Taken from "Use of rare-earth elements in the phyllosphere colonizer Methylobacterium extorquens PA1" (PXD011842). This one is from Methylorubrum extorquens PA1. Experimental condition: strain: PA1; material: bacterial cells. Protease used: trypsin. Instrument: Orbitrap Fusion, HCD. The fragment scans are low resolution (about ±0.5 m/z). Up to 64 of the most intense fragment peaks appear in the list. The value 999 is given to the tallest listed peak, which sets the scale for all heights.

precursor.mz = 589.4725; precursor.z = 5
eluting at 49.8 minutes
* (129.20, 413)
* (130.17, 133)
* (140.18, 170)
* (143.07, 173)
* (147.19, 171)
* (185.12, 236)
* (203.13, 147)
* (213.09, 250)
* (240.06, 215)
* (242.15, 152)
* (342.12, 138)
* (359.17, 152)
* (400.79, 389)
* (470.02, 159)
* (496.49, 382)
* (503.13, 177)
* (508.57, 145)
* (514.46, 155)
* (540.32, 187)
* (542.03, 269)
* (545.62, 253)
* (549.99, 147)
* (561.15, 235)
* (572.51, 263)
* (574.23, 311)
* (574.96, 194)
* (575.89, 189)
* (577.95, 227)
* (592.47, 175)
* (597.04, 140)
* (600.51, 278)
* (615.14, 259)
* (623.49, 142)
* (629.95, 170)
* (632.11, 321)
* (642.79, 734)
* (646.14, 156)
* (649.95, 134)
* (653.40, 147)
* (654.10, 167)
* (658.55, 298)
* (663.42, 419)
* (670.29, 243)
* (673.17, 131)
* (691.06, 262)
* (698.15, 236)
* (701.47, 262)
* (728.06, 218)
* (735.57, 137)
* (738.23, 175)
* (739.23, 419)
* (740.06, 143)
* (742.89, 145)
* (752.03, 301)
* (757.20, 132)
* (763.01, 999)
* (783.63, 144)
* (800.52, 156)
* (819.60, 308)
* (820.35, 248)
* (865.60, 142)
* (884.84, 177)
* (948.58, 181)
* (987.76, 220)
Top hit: ETEQGLANQGWKDSHDSIFHADGAMAK [0.99]
Cleavages seen: 10 of 26; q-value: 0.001; Order taken from the database: E1-Q4, G5-L6, N8-W11, K12-D13, S14-H15, D16-F19, D22-A26
Annotation: y21+++ at 763.01, y7+ at 663.42, y20+++ at 739.23, y1-H2O+ at 129.20, y8++ at 400.79, y14+++ at 496.49, y12++ at 632.11, y23+++ at 819.60, b6+ at 658.55, y19+++ or a7+ at 701.47, y6+ at 592.47, y1+ at 147.19, y8+ at 800.52, y16++ at 865.60